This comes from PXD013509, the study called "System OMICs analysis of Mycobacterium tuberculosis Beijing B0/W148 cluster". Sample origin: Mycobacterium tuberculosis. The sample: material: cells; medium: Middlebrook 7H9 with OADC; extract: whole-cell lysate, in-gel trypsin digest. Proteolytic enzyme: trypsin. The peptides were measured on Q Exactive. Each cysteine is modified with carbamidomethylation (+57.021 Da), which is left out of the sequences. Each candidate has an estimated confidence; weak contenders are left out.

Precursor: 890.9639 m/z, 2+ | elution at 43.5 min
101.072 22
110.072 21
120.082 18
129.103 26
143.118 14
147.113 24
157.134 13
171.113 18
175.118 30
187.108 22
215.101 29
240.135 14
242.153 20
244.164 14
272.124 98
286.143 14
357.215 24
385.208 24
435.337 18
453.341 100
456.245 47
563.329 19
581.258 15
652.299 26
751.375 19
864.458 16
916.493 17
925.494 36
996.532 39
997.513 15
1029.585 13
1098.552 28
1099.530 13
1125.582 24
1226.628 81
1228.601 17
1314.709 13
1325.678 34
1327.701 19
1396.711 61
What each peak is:
y1+ +K	147.113
y4+ +PYR	563.329
y8+	925.494
y9+ +A	996.532
y10+ +E	1125.582
y11+ +T	1226.628
y12+ +V	1325.678
y13+ +A	1396.711
b2+ +DV	215.101
b3+ +G	272.124
b4+ +I	385.208
b5+ +A	456.245
y1-H2O+	129.103
a2+	187.108
a4+	357.215
int GI-CO	143.118
int GI	171.113
imm(F)	120.082
Top candidate: DVGIAVTEAGASFPYRK
Confidence: almost certain, 99%
Mods: none
Elemental formula: C80H125N21O25
Monoisotopic mass: 1779.9155 Da
Explained intensity: 57%
Backbone bonds with an ion: 10 of 16
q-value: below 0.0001
Taxon: Mycobacterium tuberculosis
Neutral mass: 1779.913 Da
Residues the ladder does not order: D1-V2, G10-F13, P14-R16